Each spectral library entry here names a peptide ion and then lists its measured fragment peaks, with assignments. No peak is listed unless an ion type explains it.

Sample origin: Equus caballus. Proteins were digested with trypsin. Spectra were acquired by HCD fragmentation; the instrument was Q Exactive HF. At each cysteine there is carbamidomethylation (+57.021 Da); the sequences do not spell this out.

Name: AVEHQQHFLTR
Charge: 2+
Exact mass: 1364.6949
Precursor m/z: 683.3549
m/z: 143.1180 y: 76 ann: a2+
m/z: 171.1128 y: 42 ann: b2+
m/z: 175.1189 y: 100 ann: y1+
m/z: 276.1665 y: 38 ann: y2+
m/z: 347.1675 y: 14 ann: b6++
m/z: 389.2495 y: 33 ann: y3+
m/z: 409.2198 y: 34 ann: a4+
m/z: 437.2145 y: 49 ann: b4+
m/z: 533.7812 y: 62 ann: y8++
m/z: 536.3193 y: 53 ann: y4+
m/z: 565.2711 y: 29 ann: b5+
m/z: 589.2969 y: 14 ann: y9-H2O++
m/z: 598.3003 y: 18 ann: y9++
m/z: 673.3776 y: 62 ann: y5+
m/z: 693.3299 y: 16 ann: b6+
m/z: 801.4372 y: 85 ann: y6+
m/z: 929.4930 y: 80 ann: y7+
m/z: 1066.5603 y: 20 ann: y8+
END
Confidence: 99%

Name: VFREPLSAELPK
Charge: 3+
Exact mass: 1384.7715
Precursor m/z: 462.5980
m/z: 147.1128 y: 12 ann: y1+
m/z: 219.1503 y: 10 ann: a2+
m/z: 226.1559 y: 10 ann: y2-H2O+
m/z: 244.1651 y: 100 ann: y2+
m/z: 266.6464 y: 12 ann: b4++
m/z: 315.1727 y: 35 ann: b5++
m/z: 357.2510 y: 13 ann: y3+
m/z: 486.2941 y: 12 ann: y4+
m/z: 532.2877 y: 27 ann: b4+
m/z: 557.3271 y: 13 ann: y5+
m/z: 570.3295 y: 11 ann: y10++
m/z: 629.3446 y: 30 ann: b5+
m/z: 643.8564 y: 31 ann: y11++
m/z: 644.3601 y: 72 ann: y6+
m/z: 742.4252 y: 10 ann: b6+
END
Confidence: 99%